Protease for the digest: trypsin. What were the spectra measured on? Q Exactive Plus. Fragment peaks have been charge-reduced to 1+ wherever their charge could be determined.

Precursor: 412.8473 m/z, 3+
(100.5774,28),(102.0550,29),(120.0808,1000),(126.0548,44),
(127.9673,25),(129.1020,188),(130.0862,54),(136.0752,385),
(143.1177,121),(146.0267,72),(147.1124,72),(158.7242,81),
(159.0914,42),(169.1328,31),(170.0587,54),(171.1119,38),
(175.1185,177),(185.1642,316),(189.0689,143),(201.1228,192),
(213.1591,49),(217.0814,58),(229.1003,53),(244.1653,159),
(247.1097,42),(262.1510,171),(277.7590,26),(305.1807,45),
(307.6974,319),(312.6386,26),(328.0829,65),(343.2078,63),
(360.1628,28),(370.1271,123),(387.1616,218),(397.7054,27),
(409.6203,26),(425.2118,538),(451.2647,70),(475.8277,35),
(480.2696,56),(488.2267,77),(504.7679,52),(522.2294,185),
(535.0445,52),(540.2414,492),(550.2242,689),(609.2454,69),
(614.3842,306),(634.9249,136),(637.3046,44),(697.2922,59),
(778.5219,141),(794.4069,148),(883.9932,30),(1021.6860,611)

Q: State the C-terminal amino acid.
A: Arginine, written R.

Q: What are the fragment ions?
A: {"175.1185": "y1+", "262.1510": "y2+", "425.2118": "y3+", "540.2414": "y4+", "387.1616": "b3+", "550.2242": "b4+", "697.2922": "b5+", "522.2294": "y4-H2O+", "120.0808": "Imm-F", "136.0752": "Imm-Y"}

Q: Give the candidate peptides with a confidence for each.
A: DRDYFDYSR
Chance of being right: 0.99

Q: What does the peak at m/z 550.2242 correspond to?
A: The ion b4+ gives the peak at m/z 550.2242; it corresponds to the first 4 residues (DRDY), charge 1+.

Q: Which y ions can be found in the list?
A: y1, y2, y3 and y4.

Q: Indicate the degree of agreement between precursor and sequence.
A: theoretical_mz=412.8475; error=-0.5 ppm.